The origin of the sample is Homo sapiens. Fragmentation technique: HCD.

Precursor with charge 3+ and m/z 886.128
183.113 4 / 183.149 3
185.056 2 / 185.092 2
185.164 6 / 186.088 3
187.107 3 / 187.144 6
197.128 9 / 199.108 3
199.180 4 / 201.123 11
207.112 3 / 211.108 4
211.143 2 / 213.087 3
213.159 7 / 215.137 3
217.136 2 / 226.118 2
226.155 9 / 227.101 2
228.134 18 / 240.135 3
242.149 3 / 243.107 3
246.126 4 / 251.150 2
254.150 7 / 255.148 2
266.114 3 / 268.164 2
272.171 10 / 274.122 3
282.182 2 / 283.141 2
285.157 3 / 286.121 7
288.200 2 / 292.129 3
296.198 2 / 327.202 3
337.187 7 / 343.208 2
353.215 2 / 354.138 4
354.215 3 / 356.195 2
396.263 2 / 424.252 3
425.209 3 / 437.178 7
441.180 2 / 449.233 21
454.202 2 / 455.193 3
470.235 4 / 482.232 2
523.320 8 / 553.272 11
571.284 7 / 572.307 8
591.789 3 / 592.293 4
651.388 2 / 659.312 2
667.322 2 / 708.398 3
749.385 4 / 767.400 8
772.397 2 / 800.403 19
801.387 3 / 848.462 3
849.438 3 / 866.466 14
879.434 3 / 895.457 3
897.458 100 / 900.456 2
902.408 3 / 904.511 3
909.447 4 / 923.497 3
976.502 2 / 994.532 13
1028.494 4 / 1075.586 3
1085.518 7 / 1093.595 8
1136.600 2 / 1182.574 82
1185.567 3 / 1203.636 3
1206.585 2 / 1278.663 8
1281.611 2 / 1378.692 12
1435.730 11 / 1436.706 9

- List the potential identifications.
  {"VQGGGATPVVGAVQGPVPGMPPMTQAPR": 0.99}

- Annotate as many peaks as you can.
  {"y2": 272.17, "y3": 343.21, "y5": 572.31, "y7": 800.40, "y8": 897.46, "y8^2+": 449.23, "y9": 1028.49, "y10": 1085.52, "y11": 1182.57, "y11^2+": 591.79, "y13": 1378.69, "y14": 1435.73, "b2": 228.13, "b3": 285.16, "b6": 470.24, "b7": 571.28, "b9": 767.40, "b10": 866.47, "b11": 923.50, "b12": 994.53, "b13": 1093.60, "b15": 1278.66, "y2-NH3": 255.15, "y8-H2O": 879.43, "b2-NH3": 211.11, "b7-H2O": 553.27, "b9-H2O": 749.39, "b10-H2O": 848.46, "b10-NH3": 849.44, "b12-H2O": 976.50, "b13-H2O": 1075.59, "b14-H2O": 1203.64, "internal QG": 186.09, "internal PV": 197.13, "internal TP": 199.11, "internal QGG": 243.11, "internal GPV": 254.15, "internal QGP": 283.14, "internal PGM": 286.12, "internal PVV": 296.20, "internal VVGA": 327.20, "internal PVVG": 353.22, "internal PVVGA": 424.25, "internal PVVGAV": 523.32, "y11^2+ M+1": 592.29}

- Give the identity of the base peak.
  The ion y8 accounts for m/z 897.458: the last 8 residues (PPMTQAPR), charge 1+.

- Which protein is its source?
  U1 small nuclear ribonucleoprotein A (SNRPA, P09012), residues 125 to 152.

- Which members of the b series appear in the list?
  b2, b3, b6, b7, b9, b10, b11, b12, b13 and b15.